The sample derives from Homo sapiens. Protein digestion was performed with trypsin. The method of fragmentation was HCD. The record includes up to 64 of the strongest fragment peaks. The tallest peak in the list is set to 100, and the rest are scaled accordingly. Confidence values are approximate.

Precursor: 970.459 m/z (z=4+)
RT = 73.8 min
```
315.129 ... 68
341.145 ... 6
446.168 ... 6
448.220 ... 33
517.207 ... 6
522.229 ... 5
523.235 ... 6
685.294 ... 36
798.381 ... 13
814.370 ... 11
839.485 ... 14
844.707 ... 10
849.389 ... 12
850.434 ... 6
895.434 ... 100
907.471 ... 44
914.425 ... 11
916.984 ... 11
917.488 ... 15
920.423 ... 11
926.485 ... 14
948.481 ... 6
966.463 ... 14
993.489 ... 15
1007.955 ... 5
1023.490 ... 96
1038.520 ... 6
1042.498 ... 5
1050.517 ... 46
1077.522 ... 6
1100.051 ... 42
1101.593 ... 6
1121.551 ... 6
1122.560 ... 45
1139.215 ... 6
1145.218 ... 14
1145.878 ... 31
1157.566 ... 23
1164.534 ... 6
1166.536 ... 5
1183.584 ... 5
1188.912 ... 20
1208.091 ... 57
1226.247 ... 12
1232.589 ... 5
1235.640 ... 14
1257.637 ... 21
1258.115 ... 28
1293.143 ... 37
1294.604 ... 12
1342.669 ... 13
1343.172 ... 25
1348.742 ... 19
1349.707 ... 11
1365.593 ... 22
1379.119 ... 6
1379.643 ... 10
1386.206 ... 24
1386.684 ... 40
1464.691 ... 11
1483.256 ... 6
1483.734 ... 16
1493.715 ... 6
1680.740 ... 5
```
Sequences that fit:
  GEQMASYFGHSVAVTDVNGDGRHDLLVGAPLYMESR: confident
PTMs: none
Molecular formula: C167H256N48O55S2
Share of listed intensity explained: 71%
Cleavages seen: 23 of 35
Protein: Integrin alpha-IIb (ITGA2B, P08514)
Observed mass: 3877.807 Da
What each peak is: 315.129: b(3), 446.168: b(4), 448.220: y(7)++, 517.207: b(5), 522.229: y(4), 685.294: y(5), 798.381: y(6), 895.434: y(7), 907.471: y(16)++, 966.463: y(8), 993.489: y(18)++, 1023.490: y(9), 1050.517: y(19)++, 1100.051: y(20)++, 1121.551: y(31)+++, 1122.560: y(10), 1145.218: y(32)+++, 1157.566: y(21)++, 1188.912: y(33)+++, 1208.091: y(22)++, 1235.640: y(11), 1257.637: y(23)++, 1293.143: y(24)++, 1342.669: y(25)++, 1343.172: y(25)++ isotope, 1348.742: y(12), 1365.593: b(13), 1379.119: b(26)++, 1386.206: y(26)++, 1483.256: y(28)++, 1680.740: b(16)